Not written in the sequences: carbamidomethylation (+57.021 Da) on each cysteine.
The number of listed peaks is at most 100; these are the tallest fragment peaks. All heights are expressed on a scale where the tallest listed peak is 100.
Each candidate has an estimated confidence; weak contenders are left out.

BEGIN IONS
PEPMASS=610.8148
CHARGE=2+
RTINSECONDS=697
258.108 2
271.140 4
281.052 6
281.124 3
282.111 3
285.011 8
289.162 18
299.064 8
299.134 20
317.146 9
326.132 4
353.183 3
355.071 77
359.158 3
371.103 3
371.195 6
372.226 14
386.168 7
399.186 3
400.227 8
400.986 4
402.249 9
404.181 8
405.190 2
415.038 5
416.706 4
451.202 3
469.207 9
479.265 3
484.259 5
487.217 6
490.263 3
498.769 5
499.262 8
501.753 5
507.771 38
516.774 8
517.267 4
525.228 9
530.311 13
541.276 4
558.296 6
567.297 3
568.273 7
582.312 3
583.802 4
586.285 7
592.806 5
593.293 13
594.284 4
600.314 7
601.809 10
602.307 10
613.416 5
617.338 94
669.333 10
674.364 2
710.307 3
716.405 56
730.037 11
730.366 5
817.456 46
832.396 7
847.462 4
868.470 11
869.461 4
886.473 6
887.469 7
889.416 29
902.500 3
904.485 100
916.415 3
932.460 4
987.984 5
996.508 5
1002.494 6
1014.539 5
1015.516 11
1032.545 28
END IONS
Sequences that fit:
- STQSTVSQLNR: almost certain
PTMs: none
Precursor mass error: -0.5 ppm
Backbone bonds with an ion: 9 of 10
Protein match: Patatin-like phospholipase family protein (MXAN_4295, Q1D4F3)
Residues: 331-341
Organism: Myxococcus xanthus
Neutral mass: 1219.615 Da
Order not shown by the fragments: N10-R11
Ions assigned: y2 289.162 | b3-H2O 299.134 | b3 317.146 | b4-H2O 386.168 | y7-H2O++ 400.227 | y3 402.249 | b4 404.181 | b5-H2O 487.217 | y9-H2O++ 507.771 | y9++ 516.774 | y4 530.311 | y10-H2O++ 558.296 | y10++ 567.297 | b6-H2O 586.285 | y5-NH3 600.314 | prec-H2O++ 601.809 | prec-NH3++ 602.307 | y5 617.338 | y6 716.405 | y7 817.456 | y8-H2O 886.473 | y8-NH3 887.469 | y8 904.485 | b9 932.460 | y9-H2O 1014.539 | y9-NH3 1015.516 | y9 1032.545

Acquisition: Organism of origin: Myxococcus xanthus DK 1622. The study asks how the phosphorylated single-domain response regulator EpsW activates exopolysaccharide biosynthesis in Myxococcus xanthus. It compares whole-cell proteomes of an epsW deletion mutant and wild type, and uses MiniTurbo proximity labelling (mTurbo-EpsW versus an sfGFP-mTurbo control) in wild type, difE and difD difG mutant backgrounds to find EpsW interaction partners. Conditions of this sample: strain: DK1622 background; material: cells. Proteolytic enzyme: trypsin. Data were collected with HCD fragmentation on Orbitrap Exploris 480.